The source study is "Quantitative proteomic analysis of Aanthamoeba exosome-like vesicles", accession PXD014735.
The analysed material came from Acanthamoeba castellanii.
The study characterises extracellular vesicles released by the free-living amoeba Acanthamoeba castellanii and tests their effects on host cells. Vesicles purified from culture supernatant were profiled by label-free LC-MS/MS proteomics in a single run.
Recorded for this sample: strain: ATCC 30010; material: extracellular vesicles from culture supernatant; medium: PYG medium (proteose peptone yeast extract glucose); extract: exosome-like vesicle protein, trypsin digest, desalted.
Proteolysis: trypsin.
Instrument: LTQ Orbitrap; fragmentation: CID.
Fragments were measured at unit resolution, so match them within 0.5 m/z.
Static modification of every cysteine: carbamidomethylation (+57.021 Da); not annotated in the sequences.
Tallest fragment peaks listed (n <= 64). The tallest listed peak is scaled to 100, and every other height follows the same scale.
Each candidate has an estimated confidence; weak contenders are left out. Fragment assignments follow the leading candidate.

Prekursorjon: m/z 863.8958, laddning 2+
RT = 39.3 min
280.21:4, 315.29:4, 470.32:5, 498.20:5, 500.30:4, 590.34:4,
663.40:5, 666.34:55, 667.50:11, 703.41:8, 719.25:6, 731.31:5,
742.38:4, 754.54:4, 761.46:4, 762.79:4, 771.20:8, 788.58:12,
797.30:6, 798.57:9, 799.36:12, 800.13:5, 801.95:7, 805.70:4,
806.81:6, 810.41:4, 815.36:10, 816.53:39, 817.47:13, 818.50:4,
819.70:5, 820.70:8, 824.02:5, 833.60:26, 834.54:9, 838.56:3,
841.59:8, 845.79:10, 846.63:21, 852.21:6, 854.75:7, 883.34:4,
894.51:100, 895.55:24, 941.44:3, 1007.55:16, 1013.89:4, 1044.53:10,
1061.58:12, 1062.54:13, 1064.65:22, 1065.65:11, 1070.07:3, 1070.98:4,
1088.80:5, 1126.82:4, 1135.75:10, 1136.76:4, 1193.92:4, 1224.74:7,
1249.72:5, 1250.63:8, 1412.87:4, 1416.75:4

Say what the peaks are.
b3 (315.29); y4 (470.32); b6 (663.40); y6 (666.34); y6 iso1 (667.50); b7-NH3 (703.41); b15-H2O(2+) (788.58); b8-H2O (815.36); b8-NH3 (816.53); b8-NH3 iso1 (817.47); b8 (833.60); b8 iso1 (834.54); y8 (894.51); y8 iso1 (895.55); y9 (1007.55); b10-NH3 (1044.53); b10 (1061.58); y10 (1064.65); y10 iso1 (1065.65); y11 (1135.75); y11 iso1 (1136.76); y12 (1249.72); y13 (1412.87)

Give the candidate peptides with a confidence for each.
1. NEAYNAGLPMPVQHAD | very strong

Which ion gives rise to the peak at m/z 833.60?
The m/z 833.60 peak is b8, meaning the first 8 residues (NEAYNAGL), charge 1+.

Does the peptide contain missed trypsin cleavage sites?
None present.

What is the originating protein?
Chorismate mutase subfamily protein (ACA1_188360, L8GTG4), residues 182 to 197; it is shared, with other genes numbering 1.

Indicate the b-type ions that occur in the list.
b3, b6, b8 and b10.